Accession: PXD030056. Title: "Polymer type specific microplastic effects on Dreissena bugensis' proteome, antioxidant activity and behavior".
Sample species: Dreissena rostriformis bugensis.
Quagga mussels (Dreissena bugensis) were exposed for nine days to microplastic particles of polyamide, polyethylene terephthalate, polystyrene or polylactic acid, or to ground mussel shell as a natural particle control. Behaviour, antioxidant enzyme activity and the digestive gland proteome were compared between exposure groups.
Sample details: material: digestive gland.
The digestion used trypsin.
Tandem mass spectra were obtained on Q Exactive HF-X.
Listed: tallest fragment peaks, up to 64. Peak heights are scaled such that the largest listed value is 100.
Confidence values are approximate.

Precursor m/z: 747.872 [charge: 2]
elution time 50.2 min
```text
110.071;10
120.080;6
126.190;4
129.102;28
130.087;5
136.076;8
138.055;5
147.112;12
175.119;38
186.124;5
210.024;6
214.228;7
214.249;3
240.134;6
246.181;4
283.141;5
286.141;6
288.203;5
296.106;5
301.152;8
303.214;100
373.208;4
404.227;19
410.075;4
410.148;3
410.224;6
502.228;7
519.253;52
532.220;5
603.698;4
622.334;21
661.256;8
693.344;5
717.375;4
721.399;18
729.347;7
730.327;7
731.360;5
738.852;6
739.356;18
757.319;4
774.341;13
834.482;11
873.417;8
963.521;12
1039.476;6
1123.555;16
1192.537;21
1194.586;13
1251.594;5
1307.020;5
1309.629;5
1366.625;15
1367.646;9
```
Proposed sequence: KGDAC(cam)EIVGFDKR (prob. 99%)
PTMs: carbamidomethylation on C5; Calculated mass: 1493.7297 Da; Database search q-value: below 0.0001; Stretches of unproven order: G9-D11
Labelled peaks: y2 303.214; y1 175.119; b11 1192.537; y5 622.334; y6 721.399; precursor-NH3++ 739.356; y9 1123.555; y12 1366.625; b7 774.341; y10 1194.586; y8 963.521; y7 834.482; b8 873.417; b6 661.256; b3 301.152; imm. F 120.080; y11 1309.629; b3-H2O 283.141; b2 186.124; b5 532.220; b7-NH3 757.319